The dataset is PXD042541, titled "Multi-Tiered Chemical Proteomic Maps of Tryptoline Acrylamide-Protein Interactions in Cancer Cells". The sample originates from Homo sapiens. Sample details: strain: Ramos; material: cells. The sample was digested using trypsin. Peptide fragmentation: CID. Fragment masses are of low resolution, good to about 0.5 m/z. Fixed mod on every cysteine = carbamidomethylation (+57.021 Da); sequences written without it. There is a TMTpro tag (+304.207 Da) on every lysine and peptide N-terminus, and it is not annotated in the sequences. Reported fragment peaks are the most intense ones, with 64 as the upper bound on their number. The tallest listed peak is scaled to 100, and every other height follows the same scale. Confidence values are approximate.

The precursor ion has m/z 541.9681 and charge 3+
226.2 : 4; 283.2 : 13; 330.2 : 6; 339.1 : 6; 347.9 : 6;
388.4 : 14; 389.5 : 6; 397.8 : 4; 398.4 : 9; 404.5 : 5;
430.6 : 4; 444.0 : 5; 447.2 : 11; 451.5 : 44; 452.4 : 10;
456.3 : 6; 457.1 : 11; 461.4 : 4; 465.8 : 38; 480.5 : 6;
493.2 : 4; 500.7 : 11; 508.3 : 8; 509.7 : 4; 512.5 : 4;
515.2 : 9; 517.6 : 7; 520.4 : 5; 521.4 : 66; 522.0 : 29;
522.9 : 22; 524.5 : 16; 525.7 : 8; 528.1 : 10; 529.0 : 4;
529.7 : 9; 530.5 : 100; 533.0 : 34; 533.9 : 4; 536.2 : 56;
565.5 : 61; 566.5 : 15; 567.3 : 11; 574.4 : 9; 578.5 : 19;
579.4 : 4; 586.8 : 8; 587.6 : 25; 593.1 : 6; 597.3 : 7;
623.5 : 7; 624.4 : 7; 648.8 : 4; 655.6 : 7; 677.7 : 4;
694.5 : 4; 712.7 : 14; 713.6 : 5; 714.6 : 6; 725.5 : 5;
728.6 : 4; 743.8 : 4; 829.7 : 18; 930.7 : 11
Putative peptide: VYFDTENK
Confidence in the match: almost certain
Theoretical neutral mass: 1622.8801 Da | Explained intensity: 57% | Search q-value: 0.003 | Source protein: Elongation factor G, mitochondrial (GFM1, Q96RP9) | Taxon: Homo sapiens | Precursor neutral mass: 1622.882 Da | Order not fixed by the main ion series: none
Ions assigned: 451.5 (y1 +K) | 565.5 (y2 +N) | 694.5 (y3 +E) | 398.4 (y4 2+ +T) | 529.7 (y6 2+ +FD) | 404.5 (b1 +V) | 714.6 (b3 +YF) | 829.7 (b4 +D) | 930.7 (b5 +T) | 465.8 (b5 2+) | 530.5 (b6 2+ +E) | 587.6 (b7 2+ +N) | 457.1 (b5-H2O 2+) | 521.4 (b6-H2O 2+) | 578.5 (b7-H2O 2+) | 536.2 (p-H2O 3+) | 452.4 (y1 M+1) | 566.5 (y2 M+1)